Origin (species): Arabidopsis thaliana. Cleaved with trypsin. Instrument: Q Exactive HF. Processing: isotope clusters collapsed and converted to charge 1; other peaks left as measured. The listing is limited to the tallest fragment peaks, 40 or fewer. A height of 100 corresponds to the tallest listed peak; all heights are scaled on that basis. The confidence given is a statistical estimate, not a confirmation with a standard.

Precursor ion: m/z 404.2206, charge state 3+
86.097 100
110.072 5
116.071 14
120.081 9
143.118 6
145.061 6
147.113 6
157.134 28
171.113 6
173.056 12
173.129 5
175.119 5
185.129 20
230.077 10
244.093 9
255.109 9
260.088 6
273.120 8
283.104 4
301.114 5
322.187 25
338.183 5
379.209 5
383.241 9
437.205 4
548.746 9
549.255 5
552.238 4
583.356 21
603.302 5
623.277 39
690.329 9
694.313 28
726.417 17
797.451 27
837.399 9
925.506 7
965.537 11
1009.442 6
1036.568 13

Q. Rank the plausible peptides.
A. LGDGAAE[+14.0157]SLHVK, probability 0.90

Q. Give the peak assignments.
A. 86.097 is Imm-L/I, 797.451 is y7, 583.356 is y5, 726.417 is y6, 230.077 is internal GDG, 244.093 is internal DGA, 383.241 is y3, 925.506 is y9, 147.113 is y1, 171.113 is b2, 143.118 is a2, 301.114 is internal GDGA, 110.072 is Imm-H, 338.183 is internal SLH

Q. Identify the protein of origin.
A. Fructose-bisphosphate aldolase 8, cytosolic (FBA8, Q9LF98), residues 343 to 354 (not unique: other genes encoding it, 3).

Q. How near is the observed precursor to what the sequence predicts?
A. By calculation the m/z is 404.2191, which means an error of +3.8 ppm.